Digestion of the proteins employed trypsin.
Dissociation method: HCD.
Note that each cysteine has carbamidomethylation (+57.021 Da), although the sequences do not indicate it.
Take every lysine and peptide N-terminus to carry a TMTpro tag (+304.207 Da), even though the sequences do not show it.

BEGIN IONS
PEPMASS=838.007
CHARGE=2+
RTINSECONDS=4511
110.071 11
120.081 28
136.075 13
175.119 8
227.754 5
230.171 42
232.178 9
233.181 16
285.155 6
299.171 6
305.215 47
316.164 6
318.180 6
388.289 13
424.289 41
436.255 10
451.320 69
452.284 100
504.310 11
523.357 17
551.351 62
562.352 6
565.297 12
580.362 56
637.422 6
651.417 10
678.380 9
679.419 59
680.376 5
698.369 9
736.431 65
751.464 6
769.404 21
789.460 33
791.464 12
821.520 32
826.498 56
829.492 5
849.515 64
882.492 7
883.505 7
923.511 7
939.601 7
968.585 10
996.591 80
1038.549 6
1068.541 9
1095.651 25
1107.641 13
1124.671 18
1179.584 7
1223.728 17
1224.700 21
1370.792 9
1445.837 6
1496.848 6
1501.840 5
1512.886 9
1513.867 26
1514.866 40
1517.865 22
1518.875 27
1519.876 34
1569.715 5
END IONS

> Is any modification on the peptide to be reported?
No, none.

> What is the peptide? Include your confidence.
FVQGIFVEK
Probability correct: 99%

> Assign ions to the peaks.
| m/z | ion |
|---|---|
| 451.320 | y1 |
| 580.362 | y2 |
| 826.498 | y4 |
| 1124.671 | y7 |
| 1223.728 | y8 |
| 452.284 | b1 |
| 551.351 | b2 |
| 679.419 | b3 |
| 736.431 | b4 |
| 849.515 | b5 |
| 996.591 | b6 |
| 1095.651 | b7 |
| 1224.700 | b8 |
| 562.352 | y2-H2O |
| 1107.641 | y7-NH3 |
| 424.289 | a1 |
| 523.357 | a2 |
| 651.417 | a3 |
| 821.520 | a5 |
| 968.585 | a6 |
| 829.492 | parent-NH3^2+ |
| 285.155 | internal VQG |
| 299.171 | internal QGI |
| 318.180 | internal GIF |
| 120.081 | imm. F |
| 305.215 | intact tag |

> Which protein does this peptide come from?
Ras-related protein Rap-1A (RAP1A, P62834), residues 23 to 31 (not unique: other genes encoding it, 2).

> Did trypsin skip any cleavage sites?
Zero missed sites.

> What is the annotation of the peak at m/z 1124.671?
The ion y7 accounts for m/z 1124.671: the last 7 residues (QGIFVEK), charge 1+.

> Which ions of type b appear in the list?
b1, b2, b3, b4, b5, b6, b7 and b8.